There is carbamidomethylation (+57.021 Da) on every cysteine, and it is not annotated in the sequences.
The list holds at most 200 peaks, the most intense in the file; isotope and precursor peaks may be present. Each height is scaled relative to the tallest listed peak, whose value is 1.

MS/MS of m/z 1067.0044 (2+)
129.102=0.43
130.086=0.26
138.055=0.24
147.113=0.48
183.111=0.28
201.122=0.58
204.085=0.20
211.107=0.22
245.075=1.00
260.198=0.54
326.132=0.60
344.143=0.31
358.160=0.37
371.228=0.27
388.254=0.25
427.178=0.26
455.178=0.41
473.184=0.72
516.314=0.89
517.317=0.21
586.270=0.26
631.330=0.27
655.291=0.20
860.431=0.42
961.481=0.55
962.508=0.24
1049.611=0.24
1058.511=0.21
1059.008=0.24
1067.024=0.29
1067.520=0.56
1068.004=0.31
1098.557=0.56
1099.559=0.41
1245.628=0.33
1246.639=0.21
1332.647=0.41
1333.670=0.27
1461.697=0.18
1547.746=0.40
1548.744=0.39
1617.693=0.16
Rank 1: EVDELSQSFHTTQDGAQLK (prob. 0.99)
Modifications: none | Monoisotopic mass: 2132.0022 Da | Explained intensity: 80% | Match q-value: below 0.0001 | Source protein: Protein Niban 1 (Niban1, Q9ESN0) | Residues: 371-389 | Order taken from the database: E1-D3, S6-Q7, T12-Q13, G15-A16
Assigned peaks:
y1-H2O	129.102
y1-NH3	130.086
y1	147.113
a2	201.122
b2-H2O	211.107
int DE	245.075
y2	260.198
b3-H2O	326.132
b3	344.143
int DEL	358.160
y3-NH3	371.228
y3	388.254
b4-H2O	455.178
b4	473.184
y5	516.314
y5 13C	517.317
b5	586.270
y6	631.330
b6-H2O	655.291
y8	860.431
y9	961.481
parent-NH3^2	1058.511
parent-NH3^2 13C	1059.008
y10	1098.557
y10 13C	1099.559
y11	1245.628
y11 13C	1246.639
y12	1332.647
y14	1547.746
y14 13C	1548.744
b14	1617.693

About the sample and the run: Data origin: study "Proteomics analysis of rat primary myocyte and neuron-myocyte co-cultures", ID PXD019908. Organism of origin: Rattus norvegicus. Digestion of the proteins employed trypsin. Acquired on Q Exactive.